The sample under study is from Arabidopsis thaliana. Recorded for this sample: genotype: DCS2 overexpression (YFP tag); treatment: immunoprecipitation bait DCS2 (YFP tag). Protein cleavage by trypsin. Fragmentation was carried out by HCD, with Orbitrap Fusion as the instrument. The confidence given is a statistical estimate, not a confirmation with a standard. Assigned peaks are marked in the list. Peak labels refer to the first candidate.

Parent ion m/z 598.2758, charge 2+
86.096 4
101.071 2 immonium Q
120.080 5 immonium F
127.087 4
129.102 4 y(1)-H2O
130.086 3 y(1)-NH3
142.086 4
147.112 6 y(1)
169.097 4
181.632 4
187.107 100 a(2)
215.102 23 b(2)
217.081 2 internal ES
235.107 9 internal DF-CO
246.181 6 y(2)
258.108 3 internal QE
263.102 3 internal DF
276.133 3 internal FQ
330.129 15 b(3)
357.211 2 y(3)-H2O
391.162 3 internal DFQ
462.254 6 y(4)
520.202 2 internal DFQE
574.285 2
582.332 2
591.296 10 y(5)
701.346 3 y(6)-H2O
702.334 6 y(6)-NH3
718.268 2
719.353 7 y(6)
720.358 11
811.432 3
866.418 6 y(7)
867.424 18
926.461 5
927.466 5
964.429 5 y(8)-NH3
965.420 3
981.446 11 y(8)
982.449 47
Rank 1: DVDFQESEVK
Probability correct: 0.99
Modified residues: none
Elemental formula: C51H78N12O21
Calculated monoisotopic mass: 1194.5404 Da
Explained intensity: 67%
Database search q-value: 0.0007
Precursor neutral mass: 1194.537 Da
Peptide ends: one end was not made by the enzyme